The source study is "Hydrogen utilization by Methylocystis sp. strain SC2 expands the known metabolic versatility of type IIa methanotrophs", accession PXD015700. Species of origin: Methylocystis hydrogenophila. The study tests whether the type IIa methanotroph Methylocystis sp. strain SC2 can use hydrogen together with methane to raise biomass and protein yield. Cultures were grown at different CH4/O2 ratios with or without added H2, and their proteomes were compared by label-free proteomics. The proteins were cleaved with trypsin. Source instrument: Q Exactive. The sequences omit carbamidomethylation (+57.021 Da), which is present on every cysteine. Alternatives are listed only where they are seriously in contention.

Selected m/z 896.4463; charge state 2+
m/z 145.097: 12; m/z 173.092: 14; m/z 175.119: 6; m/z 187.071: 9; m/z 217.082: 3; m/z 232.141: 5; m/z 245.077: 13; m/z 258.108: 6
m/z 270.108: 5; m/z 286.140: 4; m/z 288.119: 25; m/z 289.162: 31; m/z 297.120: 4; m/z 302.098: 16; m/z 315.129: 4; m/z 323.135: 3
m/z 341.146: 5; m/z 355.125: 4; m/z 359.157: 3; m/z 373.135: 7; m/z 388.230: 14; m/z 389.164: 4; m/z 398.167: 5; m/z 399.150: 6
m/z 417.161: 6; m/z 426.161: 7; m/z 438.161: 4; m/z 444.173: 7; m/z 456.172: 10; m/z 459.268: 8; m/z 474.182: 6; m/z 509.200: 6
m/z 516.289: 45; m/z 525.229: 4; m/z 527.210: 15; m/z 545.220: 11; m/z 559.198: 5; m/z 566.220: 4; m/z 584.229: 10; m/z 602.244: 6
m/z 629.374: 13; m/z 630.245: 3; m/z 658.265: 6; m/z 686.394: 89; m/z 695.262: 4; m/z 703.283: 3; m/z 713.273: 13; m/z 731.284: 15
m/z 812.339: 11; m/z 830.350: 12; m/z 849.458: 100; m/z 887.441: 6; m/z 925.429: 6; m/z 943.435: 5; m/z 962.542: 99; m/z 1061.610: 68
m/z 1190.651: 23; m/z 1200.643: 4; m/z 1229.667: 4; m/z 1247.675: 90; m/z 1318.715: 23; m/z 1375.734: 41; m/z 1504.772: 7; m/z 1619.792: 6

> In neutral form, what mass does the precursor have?
It is 1790.878 Da, since (m/z − 1.00728) × 2 gives that value.

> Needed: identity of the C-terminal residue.
Arginine, written R.

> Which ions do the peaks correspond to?
145.10 (a2) | 173.09 (b2) | 175.12 (y1) | 187.07 (internal AD) | 217.08 (internal DE-CO) | 232.14 (y2) | 245.08 (internal DE) | 258.11 (internal EGA) | 270.11 (b3-H2O) | 286.14 (internal GEV) | 288.12 (b3) | 289.16 (y3) | 302.10 (internal DEG) | 315.13 (internal EGAG) | 373.14 (internal ADEG) | 388.23 (y4) | 389.16 (a4) | 399.15 (b4-H2O) | 417.16 (b4) | 456.17 (b5-H2O) | 459.27 (y5) | 474.18 (b5) | 516.29 (y6) | 527.21 (b6-H2O) | 545.22 (b6) | 584.23 (b7-H2O) | 602.24 (b7) | 629.37 (y7) | 686.39 (y8) | 713.27 (b8-H2O) | 731.28 (b8) | 812.34 (b9-H2O) | 830.35 (b9) | 849.46 (y9) | 887.44 (p-H2O++) | 925.43 (b10-H2O) | 943.44 (b10) | 962.54 (y10) | 1061.61 (y11) | 1190.65 (y12) | 1229.67 (y13-H2O) | 1247.68 (y13) | 1318.72 (y14) | 1375.73 (y15) | 1504.77 (y16) | 1619.79 (y17)

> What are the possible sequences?
TADEGAGEVLYGLGAVGGR (0.99)

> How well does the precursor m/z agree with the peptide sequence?
A theoretical m/z of 896.4472 puts the error at -1.0 ppm.

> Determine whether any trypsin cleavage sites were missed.
None present.

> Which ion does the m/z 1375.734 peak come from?
m/z: 1375.734 | Ion: y15 | Description: the last 15 residues (GAGEVLYGLGAVGGR), charge 1+

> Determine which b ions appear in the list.
b2, b3, b4, b5, b6, b7, b8, b9 and b10.